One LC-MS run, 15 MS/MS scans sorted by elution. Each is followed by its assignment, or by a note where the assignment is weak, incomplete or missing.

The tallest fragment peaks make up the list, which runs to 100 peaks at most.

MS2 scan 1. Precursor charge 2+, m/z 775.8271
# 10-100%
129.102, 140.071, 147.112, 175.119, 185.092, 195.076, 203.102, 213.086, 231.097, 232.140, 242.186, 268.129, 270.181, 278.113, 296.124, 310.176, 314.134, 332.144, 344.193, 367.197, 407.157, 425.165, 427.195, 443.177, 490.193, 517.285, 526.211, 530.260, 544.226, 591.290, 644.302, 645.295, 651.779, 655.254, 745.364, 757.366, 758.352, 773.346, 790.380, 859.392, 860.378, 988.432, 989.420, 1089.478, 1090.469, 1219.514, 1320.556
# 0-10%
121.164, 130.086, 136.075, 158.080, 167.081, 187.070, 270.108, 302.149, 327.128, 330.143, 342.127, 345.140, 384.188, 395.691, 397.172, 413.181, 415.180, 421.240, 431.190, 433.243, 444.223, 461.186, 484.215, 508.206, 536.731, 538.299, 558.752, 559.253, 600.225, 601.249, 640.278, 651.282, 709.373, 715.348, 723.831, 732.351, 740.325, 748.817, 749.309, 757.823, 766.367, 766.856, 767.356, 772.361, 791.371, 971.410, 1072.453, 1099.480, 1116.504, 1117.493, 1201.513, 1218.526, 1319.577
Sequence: ETTETESQ[+0.9840]NYGYK 65%; or ETTETESQN[+0.9840]YGYK 30%
Too few site-determining ions to place the modification firmly.
Ions assigned, assuming the first: 147.112: y1 +K; 310.176: y2 +Y; 367.197: y3 +G; 530.260: y4 +Y; 644.302: y5 +N; 773.346: y6 +Q[+0.9840]; 860.378: y7 +S; 989.420: y8 +E; 1090.469: y9 +T; 1219.514: y10 +E; 1320.556: y11 +T; 231.097: b2 +ET; 332.144: b3 +T; 461.186: b4 +E; 129.102: y1-H2O; 130.086: y1-NH3; 971.410: y8-H2O; 1072.453: y9-H2O; 536.731: y9-H2O^2; 601.249: y10-H2O^2; 651.779: y11-H2O^2; 213.086: b2-H2O; 314.134: b3-H2O; 443.177: b4-H2O; 544.226: b5-H2O; 203.102: a2; 278.113: NY internal; 407.157: Q[+0.9840]NY internal; 136.075: immonium Y

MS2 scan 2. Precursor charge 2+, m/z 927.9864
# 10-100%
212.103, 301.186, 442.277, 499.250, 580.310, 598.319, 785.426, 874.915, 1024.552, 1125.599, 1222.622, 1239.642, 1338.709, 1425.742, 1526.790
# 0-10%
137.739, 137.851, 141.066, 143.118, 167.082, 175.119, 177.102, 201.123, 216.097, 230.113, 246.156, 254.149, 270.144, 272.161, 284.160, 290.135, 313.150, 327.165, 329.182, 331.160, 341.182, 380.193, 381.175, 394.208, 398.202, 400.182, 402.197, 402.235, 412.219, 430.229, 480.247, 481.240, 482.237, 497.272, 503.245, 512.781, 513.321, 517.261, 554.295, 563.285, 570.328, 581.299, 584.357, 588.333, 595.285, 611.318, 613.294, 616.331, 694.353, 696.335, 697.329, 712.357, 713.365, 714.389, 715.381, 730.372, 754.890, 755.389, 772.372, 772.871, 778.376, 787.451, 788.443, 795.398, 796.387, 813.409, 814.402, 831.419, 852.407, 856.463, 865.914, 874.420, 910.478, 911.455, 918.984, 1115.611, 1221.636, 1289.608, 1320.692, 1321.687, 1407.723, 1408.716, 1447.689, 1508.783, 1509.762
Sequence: no reliable match

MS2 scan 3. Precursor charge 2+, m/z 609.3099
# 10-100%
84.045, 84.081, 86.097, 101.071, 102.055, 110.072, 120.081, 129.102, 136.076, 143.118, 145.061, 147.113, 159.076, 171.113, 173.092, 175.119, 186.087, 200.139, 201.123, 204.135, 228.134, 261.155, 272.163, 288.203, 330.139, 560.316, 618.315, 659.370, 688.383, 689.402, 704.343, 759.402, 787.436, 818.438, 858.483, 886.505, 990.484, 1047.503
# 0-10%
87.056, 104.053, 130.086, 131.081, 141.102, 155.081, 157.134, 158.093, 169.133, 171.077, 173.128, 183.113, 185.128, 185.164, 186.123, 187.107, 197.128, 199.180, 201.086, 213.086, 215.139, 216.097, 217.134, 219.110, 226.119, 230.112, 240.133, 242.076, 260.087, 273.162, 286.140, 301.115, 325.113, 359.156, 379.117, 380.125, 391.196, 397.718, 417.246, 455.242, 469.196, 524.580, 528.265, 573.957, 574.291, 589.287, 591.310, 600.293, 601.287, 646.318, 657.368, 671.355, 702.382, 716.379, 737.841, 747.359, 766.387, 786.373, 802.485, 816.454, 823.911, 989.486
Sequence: [+57.0215]-LGGDSINITDR 60%; or LGGD[+57.0215]SINITDR 10%
Too few site-determining ions to place the modification firmly.
Ions assigned, assuming the first: 175.119: y1 +R; 391.196: y3 +TD; 618.315: y5 +NI; 818.438: y7 +SI; 990.484: y9 +GD; 1047.503: y10 +G; 171.113: b1 +[+57.0215]-L; 228.134: b2 +G; 600.293: b6; 158.093: y1-NH3; 601.287: y5-NH3; 143.118: a1; 200.139: a2; 242.076: GDS-H2O internal; 260.087: GDS internal; 86.097: immonium L/I; 87.056: immonium N

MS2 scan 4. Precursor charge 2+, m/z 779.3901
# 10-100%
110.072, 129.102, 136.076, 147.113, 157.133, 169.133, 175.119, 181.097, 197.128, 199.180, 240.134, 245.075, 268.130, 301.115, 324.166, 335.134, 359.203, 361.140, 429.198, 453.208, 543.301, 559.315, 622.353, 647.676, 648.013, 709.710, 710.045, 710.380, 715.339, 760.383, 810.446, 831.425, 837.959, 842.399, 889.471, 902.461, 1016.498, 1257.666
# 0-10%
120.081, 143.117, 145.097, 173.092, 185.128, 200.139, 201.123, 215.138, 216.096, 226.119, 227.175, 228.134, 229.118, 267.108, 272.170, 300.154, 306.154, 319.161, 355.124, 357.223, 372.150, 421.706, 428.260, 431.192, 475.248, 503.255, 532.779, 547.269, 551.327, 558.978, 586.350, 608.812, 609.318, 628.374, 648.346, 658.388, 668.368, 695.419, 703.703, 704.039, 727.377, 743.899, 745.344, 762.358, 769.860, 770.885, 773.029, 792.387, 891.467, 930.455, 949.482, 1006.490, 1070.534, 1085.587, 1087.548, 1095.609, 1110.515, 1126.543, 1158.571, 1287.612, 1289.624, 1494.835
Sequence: AIDEINAAGGVEVDGK 90%
Chemical formula: C65H108N18O26
Explained intensity: 14%
Ions assigned: 147.113: y1 +K; 319.161: y3 +DG; 547.269: y5 +EV; 760.383: y8 +GGV; 831.425: y9 +A; 902.461: y10 +A; 1016.498: y11 +N; 185.128: b2 +AI; 300.154: b3 +D; 429.198: b4 +E; 129.102: y1-H2O; 157.133: a2

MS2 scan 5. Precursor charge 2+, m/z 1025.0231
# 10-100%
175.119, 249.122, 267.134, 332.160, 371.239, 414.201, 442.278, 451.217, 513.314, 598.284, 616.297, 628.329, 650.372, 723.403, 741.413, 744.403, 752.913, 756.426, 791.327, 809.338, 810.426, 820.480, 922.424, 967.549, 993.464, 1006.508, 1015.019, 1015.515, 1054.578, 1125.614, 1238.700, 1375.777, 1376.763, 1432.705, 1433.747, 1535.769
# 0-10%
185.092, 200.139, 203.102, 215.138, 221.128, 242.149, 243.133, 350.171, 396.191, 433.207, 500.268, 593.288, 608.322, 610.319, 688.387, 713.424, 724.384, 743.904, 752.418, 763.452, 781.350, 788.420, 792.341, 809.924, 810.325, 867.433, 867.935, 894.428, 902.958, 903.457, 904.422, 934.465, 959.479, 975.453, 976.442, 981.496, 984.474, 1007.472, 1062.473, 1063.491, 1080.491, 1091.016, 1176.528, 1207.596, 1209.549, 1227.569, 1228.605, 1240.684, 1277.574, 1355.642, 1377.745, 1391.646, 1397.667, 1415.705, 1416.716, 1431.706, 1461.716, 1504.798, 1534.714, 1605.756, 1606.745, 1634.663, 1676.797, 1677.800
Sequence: ELADDQHLASFGIHAAPVR isolated at M+2 99%
Chemical formula: C90H139N27O28
Explained intensity: 56%
Ions assigned: 175.119: y1 +R; 371.239: y3 +PV; 442.278: y4 +A; 513.314: y5 +A; 650.372: y6 +H; 763.452: y7 +I; 820.480: y8 +G; 967.549: y9 +F; 1054.578: y10 +S; 1125.614: y11 +A; 1238.700: y12 +L; 1375.777: y13 +H; 688.387: y13^2; 752.418: y14^2 +Q; 809.924: y15^2 +D; 867.433: y16^2 +D; 902.958: y17^2 +A; 243.133: b2 +EL; 809.338: b7; 922.424: b8 +L; 993.464: b9 +A; 1080.491: b10 +S; 1227.569: b11 +F; 1397.667: b13 +GI; 1534.714: b14 +H; 1605.756: b15 +A; 1676.797: b16 +A; 743.904: y14-NH3^2; 894.428: y17-NH3^2; 791.327: b7-H2O; 904.422: b8-H2O; 975.453: b9-H2O; 976.442: b9-NH3; 1062.473: b10-H2O; 1209.549: b11-H2O; 215.138: a2; 781.350: a7; 1015.019: parent-H2O^2; 1015.515: parent-NH3^2; 744.403: y14-NH3^2 iso1; 752.913: y14^2 iso1; 810.426: y15^2 iso1; 867.935: y16^2 iso1; 903.457: y17^2 iso1; 1677.800: b16 iso1

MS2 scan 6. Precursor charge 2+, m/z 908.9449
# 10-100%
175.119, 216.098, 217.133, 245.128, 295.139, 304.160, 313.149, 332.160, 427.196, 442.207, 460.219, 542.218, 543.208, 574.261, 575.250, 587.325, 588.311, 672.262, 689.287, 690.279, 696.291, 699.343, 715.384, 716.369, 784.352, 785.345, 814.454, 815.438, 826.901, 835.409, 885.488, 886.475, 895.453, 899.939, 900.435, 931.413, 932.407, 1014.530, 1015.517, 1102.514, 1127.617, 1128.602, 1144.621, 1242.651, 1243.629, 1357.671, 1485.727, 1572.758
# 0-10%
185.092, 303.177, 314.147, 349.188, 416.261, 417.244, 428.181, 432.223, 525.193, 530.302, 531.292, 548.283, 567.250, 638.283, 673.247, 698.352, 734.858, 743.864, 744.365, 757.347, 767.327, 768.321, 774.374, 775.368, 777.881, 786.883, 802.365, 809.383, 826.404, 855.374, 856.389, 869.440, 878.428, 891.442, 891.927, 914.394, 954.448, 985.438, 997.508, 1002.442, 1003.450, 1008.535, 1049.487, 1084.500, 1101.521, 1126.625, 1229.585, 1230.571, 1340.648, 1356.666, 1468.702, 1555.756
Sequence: FPSQNDLEAVQGN[+0.9840]IQR 45%; or FPSQNDLEAVQGNIQ[+0.9840]R 40%; or FPSQNDLEAVQ[+0.9840]GNIQR 10%
Too few site-determining ions to place the modification firmly.
Ions assigned, assuming the first: 175.119: y1 +R; 303.177: y2 +Q; 416.261: y3 +I; 531.292: y4 +N[+0.9840]; 588.311: y5 +G; 716.369: y6 +Q; 815.438: y7 +V; 886.475: y8 +A; 1015.517: y9 +E; 1128.602: y10 +L; 1243.629: y11 +D; 1357.671: y12 +N; 1485.727: y13 +Q; 1572.758: y14 +S; 786.883: y14^2; 835.409: y15^2 +P; 245.128: b2 +FP; 332.160: b3 +S; 460.219: b4 +Q; 574.261: b5 +N; 689.287: b6 +D; 802.365: b7 +L; 931.413: b8 +E; 1101.521: b10 +AV; 1229.585: b11 +Q; 699.343: y6-NH3; 869.440: y8-NH3; 997.508: y9-H2O; 1340.648: y12-NH3; 1468.702: y13-NH3; 734.858: y13-NH3^2; 777.881: y14-H2O^2; 826.404: y15-H2O^2; 826.901: y15-NH3^2; 314.147: b3-H2O; 442.207: b4-H2O; 672.262: b6-NH3; 785.345: b7-NH3; 914.394: b8-NH3; 1084.500: b10-NH3; 217.133: a2; 432.223: a4; 774.374: a7; 899.939: parent-H2O^2; 900.435: parent-NH3^2; 185.092: PS internal; 216.098: SQ internal; 295.139: PSQ-H2O internal; 313.149: PSQ internal; 427.196: PSQN internal; 542.218: PSQND internal

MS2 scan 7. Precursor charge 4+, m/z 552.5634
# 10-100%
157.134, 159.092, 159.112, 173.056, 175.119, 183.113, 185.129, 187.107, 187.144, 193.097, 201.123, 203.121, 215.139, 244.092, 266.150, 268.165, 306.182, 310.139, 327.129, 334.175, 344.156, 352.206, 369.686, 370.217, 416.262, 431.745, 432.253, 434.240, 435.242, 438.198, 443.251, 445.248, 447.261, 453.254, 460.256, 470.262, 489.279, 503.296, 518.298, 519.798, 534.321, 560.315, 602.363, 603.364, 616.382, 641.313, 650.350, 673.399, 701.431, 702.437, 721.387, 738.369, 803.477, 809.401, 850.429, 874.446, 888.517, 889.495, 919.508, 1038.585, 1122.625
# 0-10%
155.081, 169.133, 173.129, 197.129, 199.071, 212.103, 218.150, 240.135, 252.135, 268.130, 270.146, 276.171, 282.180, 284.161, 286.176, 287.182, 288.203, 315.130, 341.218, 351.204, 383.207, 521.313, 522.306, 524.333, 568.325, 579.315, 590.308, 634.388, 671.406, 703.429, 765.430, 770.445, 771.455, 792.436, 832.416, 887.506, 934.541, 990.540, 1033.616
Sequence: DGAASVLIRPAAPGTGVIAGGSIR isolated at M+1 90%
Chemical formula: C95H164N30O30
Explained intensity: 15%
Ions assigned: 175.119: y1 +R; 288.203: y2 +I; 432.253: y4 +GS; 489.279: y5 +G; 560.315: y6 +A; 673.399: y7 +I; 602.363: y19^3; 173.056: b2 +DG; 244.092: b3 +A; 315.130: b4 +A; 1122.625: b12

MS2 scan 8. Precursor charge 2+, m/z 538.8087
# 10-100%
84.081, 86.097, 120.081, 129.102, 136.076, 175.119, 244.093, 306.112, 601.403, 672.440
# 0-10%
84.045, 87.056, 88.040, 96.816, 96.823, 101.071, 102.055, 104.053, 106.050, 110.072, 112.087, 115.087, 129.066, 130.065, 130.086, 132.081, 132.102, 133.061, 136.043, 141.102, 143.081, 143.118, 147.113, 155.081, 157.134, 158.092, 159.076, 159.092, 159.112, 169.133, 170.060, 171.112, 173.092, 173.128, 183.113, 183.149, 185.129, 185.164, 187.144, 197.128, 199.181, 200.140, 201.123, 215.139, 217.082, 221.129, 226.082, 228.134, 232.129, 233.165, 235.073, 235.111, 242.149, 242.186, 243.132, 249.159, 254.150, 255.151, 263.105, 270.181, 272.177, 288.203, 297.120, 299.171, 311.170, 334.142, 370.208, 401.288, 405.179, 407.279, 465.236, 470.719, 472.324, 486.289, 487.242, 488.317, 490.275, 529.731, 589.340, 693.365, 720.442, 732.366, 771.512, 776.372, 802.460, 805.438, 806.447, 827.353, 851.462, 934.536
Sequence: AAM[+31.9898]VALSLLR 90%
Chemical formula: C46H85N13O14S
Explained intensity: 32%
Ions assigned: 175.119: y1 +R; 288.203: y2 +L; 401.288: y3 +L; 488.317: y4 +S; 601.403: y5 +L; 672.440: y6 +A; 771.512: y7 +V; 934.536: y8 +M[+31.9898]; 143.081: b2 +AA; 306.112: b3 +M[+31.9898]; 405.179: b4 +V; 158.092: y1-NH3; 115.087: a2; 334.142: AM[+31.9898]V internal; 86.097: immonium L/I; 104.053: immonium M; 112.087: immonium R-NH3

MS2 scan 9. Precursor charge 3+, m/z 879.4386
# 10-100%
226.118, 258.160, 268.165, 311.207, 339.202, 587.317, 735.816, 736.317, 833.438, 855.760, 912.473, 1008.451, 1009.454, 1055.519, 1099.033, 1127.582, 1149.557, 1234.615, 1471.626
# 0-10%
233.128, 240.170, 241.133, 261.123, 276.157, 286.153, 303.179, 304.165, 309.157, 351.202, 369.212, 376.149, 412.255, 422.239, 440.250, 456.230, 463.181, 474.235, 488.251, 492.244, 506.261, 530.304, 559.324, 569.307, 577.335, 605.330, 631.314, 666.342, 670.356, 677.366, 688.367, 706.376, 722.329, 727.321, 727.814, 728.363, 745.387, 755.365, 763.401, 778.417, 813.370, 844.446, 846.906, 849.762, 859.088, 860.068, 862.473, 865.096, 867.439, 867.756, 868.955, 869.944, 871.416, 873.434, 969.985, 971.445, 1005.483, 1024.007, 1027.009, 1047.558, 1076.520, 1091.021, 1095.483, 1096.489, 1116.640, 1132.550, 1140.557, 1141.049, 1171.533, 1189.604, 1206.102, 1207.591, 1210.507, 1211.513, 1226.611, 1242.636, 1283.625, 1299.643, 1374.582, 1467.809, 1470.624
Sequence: unassigned

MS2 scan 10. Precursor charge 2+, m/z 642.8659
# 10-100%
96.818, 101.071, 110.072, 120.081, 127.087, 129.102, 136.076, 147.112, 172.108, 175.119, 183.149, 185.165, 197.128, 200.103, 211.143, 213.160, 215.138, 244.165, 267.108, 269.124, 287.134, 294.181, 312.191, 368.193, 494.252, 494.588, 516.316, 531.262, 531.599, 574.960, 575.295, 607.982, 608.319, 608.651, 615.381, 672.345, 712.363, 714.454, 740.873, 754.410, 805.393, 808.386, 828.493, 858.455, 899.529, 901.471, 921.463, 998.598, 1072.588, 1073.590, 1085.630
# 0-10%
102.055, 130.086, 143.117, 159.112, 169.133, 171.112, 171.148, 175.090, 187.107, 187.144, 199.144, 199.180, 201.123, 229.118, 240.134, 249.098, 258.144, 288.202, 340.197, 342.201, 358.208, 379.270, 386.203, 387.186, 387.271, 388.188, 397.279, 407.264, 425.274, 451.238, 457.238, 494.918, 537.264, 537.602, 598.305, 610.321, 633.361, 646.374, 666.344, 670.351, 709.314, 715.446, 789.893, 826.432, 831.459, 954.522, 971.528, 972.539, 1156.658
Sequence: [+57.0215]-AASVANVVEVLR 85%
Chemical formula: C55H97N17O18
Explained intensity: 42%
Ions assigned: 175.119: y1 +R; 288.202: y2 +L; 387.271: y3 +V; 516.316: y4 +E; 615.381: y5 +V; 714.454: y6 +V; 828.493: y7 +N; 899.529: y8 +A; 998.598: y9 +V; 1085.630: y10 +S; 1156.658: y11 +A; 200.103: b2 +[+57.0215]-AA; 287.134: b3 +S; 386.203: b4 +V; 457.238: b5 +A; 670.351: b7 +NV; 269.124: b3-H2O; 368.193: b4-H2O; 101.071: a1; 172.108: a2; 358.208: a4; 240.134: ASV-H2O internal; 258.144: ASV internal; 342.201: EVL internal; 102.055: immonium E

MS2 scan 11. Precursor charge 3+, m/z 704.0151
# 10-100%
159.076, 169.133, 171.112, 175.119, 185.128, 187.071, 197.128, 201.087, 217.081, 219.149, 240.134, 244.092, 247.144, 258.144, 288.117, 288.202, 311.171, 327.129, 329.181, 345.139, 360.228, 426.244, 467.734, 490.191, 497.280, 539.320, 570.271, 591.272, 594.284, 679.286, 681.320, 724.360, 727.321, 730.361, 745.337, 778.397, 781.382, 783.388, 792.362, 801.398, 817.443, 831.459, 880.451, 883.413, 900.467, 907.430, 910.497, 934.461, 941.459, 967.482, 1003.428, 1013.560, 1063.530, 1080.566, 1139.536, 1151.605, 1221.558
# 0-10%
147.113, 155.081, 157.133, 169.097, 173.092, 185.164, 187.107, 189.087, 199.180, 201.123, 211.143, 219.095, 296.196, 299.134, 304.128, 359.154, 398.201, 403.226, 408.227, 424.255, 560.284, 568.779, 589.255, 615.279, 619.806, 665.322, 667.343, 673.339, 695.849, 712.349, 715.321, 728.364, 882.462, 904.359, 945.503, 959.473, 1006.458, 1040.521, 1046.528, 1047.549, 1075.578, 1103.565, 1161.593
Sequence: SEAAADSLPVVVSPAPDNVAEA isolated at M+1 90%
Chemical formula: C90H145N23O35
Explained intensity: 12%
Ions assigned: 219.095: y2 +EA; 715.321: y7; 883.413: y9 +PA; 217.081: b2 +SE; 288.117: b3 +A; 359.154: b4 +A; 745.337: b8; 941.459: b10 +PV; 1040.521: b11 +V; 201.087: y2-H2O; 727.321: b8-H2O; 189.087: a2

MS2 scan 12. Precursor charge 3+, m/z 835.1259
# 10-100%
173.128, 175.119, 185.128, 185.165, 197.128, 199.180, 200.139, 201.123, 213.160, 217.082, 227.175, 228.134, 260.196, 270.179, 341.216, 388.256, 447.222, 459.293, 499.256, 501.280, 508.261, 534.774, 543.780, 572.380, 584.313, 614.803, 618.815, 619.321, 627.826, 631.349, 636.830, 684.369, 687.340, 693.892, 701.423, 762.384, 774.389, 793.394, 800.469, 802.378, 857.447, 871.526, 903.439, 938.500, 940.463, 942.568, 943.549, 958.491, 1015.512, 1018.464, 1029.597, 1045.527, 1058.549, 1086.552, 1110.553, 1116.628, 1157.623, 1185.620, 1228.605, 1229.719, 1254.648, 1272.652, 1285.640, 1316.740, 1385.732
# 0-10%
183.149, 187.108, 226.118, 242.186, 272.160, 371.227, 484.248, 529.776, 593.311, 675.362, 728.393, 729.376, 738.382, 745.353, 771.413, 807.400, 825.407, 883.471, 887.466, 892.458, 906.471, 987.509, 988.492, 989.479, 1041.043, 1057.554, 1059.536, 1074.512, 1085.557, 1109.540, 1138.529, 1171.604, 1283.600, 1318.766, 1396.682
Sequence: VRSETNLGTGAVSISSAAVELAQLK isolated at M+2 99%
Chemical formula: C106H185N31O38
Explained intensity: 59%
Ions assigned: 260.196: y2 +LK; 388.256: y3 +Q; 459.293: y4 +A; 572.380: y5 +L; 701.423: y6 +E; 871.526: y8 +AV; 942.568: y9 +A; 1029.597: y10 +S; 1116.628: y11 +S; 1229.719: y12 +I; 1316.740: y13 +S; 687.340: b6; 857.447: b8 +LG; 958.491: b9 +T; 1015.512: b10 +G; 508.261: b10^2; 1086.552: b11 +A; 543.780: b11^2; 1185.620: b12 +V; 593.311: b12^2; 1272.652: b13 +S; 636.830: b13^2; 1385.732: b14 +I; 1057.554: b22^2; 242.186: y2-H2O; 371.227: y3-NH3; 499.256: b10-H2O^2; 534.774: b11-H2O^2; 584.313: b12-H2O^2; 1254.648: b13-H2O; 627.826: b13-H2O^2; 684.369: b14-H2O^2; 807.400: b17-NH3^2; 892.458: b19-NH3^2; 1157.623: a12; 173.128: SI-CO internal; 185.128: LA internal; 187.108: VS internal; 200.139: NL-CO internal; 201.123: SI internal; 217.082: SE internal; 228.134: NL internal; 272.160: LGT internal

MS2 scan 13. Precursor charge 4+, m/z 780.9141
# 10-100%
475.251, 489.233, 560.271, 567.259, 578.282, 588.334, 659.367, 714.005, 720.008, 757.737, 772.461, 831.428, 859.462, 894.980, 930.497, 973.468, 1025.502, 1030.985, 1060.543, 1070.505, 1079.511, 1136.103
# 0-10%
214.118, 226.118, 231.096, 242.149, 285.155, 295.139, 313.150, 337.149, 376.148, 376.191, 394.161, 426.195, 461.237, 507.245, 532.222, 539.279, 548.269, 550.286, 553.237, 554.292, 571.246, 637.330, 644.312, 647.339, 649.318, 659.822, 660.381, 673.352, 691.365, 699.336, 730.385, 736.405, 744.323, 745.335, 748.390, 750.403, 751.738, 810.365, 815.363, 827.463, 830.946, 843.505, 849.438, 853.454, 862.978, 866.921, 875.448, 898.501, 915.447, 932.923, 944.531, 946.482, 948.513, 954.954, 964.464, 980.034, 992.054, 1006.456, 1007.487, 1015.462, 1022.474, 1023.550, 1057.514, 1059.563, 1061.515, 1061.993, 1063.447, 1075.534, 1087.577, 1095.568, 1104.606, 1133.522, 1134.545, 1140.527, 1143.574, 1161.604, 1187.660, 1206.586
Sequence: ETYLALGTPGASVAAGVNLM[+15.9949]KDTALAIVNDK isolated at M+1 99%
Chemical formula: C136H227N35O46S
Explained intensity: 42%
Ions assigned: 475.251: y4; 588.334: y5 +I; 659.367: y6 +A; 772.461: y7 +L; 944.531: y9 +TA; 1059.563: y10 +D; 1187.660: y11 +K; 830.946: y15^2; 859.462: y16^2 +G; 894.980: y17^2 +A; 930.497: y18^2 +A; 980.034: y19^2 +V; 1023.550: y20^2 +S; 1087.577: y22^2 +GA; 1136.103: y23^2 +P; 757.737: y23^3; 231.096: b2 +ET; 394.161: b3 +Y; 507.245: b4 +L; 578.282: b5 +A; 691.365: b6 +L; 748.390: b7 +G; 849.438: b8 +T; 946.482: b9 +P; 827.463: y16-CH4SO^2; 862.978: y17-CH4SO^2; 898.501: y18-CH4SO^2; 376.148: b3-H2O; 489.233: b4-H2O; 560.271: b5-H2O; 673.352: b6-H2O; 730.385: b7-H2O; 831.428: b8-H2O; 1143.574: b12-H2O; 550.286: a5; 226.118: PGA internal; 242.149: ALG internal; 313.150: GTPG internal

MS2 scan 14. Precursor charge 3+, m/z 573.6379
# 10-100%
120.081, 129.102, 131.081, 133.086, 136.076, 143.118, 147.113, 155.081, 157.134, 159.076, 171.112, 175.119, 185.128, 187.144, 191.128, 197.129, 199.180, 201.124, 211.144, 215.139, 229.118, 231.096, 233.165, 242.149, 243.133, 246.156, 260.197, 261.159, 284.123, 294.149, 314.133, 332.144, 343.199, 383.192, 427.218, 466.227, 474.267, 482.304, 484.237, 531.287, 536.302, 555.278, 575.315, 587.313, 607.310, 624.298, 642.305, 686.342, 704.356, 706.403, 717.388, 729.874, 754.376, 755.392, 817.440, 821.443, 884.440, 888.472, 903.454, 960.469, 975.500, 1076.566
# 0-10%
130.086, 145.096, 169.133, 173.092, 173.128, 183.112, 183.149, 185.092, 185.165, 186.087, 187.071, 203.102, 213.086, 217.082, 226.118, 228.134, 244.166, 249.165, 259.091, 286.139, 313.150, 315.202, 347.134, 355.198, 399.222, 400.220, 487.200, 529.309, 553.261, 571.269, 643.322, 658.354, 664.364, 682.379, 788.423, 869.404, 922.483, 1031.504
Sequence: FLPGEVTSAIETS[+27.9949]LAR 85%
Chemical formula: C76H123N19O26
Explained intensity: 36%
Ions assigned: 175.119: y1 +R; 246.156: y2 +A; 474.267: y4 +S[+27.9949]L; 575.315: y5 +T; 704.356: y6 +E; 817.440: y7 +I; 888.472: y8 +A; 975.500: y9 +S; 1076.566: y10 +T; 729.874: y14^2; 261.159: b2 +FL; 686.342: y6-H2O; 400.220: y7-H2O^2; 233.165: a2; 284.123: PGE internal; 286.139: GEV internal; 383.192: PGEV internal; 484.237: PGEVT internal; 571.269: PGEVTS internal; 120.081: immonium F

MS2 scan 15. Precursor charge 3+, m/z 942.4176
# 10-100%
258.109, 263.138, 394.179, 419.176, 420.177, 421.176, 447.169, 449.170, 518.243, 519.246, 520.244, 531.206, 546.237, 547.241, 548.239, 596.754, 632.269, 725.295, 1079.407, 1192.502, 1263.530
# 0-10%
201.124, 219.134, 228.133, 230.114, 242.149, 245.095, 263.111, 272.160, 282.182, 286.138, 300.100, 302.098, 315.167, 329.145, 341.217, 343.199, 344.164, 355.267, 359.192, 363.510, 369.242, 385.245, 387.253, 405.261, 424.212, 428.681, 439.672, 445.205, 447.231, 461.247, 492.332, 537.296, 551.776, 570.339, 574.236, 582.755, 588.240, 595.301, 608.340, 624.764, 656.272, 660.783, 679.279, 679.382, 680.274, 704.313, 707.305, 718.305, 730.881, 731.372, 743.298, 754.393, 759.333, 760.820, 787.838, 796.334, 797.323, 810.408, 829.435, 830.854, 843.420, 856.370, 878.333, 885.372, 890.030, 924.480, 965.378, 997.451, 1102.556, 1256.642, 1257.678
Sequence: M[+15.9949]PVTTGDC[+57.0215]SNIAGEAASYFDMVISAIS isolated at M+2 90%
Chemical formula: C119H187N29O44S3
Explained intensity: 9%
Ions assigned: 219.134: y2 +IS; 245.095: b2 +M[+15.9949]P; 344.164: b3 +V; 445.205: b4 +T; 718.305: b7 +TGD; 878.333: b8 +C[+57.0215]; 965.378: b9 +S; 1079.407: b10 +N; 1192.502: b11 +I; 1263.530: b12 +A; 201.124: y2-H2O; 272.160: y3-H2O; 359.192: y4-H2O

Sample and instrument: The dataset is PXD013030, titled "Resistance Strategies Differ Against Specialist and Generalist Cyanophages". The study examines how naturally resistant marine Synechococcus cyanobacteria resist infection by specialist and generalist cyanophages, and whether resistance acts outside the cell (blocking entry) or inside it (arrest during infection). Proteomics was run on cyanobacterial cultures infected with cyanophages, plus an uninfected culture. Experimental condition: organism: Synechococcus; treatment: cyanophage infection. Protein cleavage by trypsin. MS2 spectra: HCD, acquired on Q Exactive.